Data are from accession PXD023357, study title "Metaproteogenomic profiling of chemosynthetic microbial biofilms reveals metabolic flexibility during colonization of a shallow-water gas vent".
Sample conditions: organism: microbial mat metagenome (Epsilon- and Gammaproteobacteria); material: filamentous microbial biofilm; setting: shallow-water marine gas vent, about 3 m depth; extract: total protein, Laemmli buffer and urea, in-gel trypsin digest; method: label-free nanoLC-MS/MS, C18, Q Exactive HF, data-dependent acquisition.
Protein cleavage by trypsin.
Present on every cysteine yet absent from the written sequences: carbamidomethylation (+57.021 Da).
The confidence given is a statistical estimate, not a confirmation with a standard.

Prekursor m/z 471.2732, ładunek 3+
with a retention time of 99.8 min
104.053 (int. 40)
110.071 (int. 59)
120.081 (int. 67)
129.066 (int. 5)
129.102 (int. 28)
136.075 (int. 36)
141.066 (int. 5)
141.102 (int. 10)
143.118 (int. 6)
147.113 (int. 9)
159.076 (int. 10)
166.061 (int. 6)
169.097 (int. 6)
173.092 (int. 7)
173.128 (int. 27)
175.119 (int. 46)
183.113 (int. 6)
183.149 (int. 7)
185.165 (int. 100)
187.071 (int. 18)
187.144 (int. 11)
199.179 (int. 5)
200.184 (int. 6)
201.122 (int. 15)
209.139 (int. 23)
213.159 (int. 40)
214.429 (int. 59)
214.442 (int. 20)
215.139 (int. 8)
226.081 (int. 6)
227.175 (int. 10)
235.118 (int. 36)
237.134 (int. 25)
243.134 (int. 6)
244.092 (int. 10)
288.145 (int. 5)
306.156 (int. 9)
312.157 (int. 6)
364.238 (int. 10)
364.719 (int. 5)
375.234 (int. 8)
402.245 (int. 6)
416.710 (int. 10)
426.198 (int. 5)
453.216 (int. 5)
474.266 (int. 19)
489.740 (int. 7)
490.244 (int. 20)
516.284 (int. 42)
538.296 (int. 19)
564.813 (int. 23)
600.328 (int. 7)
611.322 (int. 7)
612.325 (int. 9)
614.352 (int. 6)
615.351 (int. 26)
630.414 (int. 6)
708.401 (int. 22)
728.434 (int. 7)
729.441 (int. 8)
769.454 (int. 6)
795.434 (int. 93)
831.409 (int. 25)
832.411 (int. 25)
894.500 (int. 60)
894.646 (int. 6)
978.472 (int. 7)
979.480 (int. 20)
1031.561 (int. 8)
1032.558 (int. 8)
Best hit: IVAPHVSGIYLSR (confidence 0.50); alternatively LVAPHVSGIYLSR (confidence 0.50)
Leucine and isoleucine cannot be told apart here.
Precursor neutral mass: 1410.798 Da
Ion assignments under the best match:
| m/z | ion |
|---|---|
| 185.165 | a2 |
| 795.434 | y7 |
| 894.500 | y8 |
| 110.071 | immonium H |
| 175.119 | y1 |
| 516.284 | y9++ |
| 213.159 | b2 |
| 136.075 | immonium Y |
| 235.118 | internal PH |
| 173.128 | internal LS-CO |
| 237.134 | internal HV |
| 564.813 | y10++ |
| 209.139 | internal HV-CO |
| 708.401 | y6 |
| 538.296 | y4 |
| 201.122 | internal LS |
| 141.102 | internal AP-CO |
| 306.156 | internal APH |
| 1032.558 | y9 M+1 |
| 1031.561 | y9 |
| 375.234 | y3 |
| 600.328 | y11++ |
| 169.097 | internal AP |
| 183.113 | internal LS-H2O |
Another precursor seems to contribute: MGELFGYHGLER [z=3] - y4 474.266, y5 611.322, y7 831.409, y8 978.472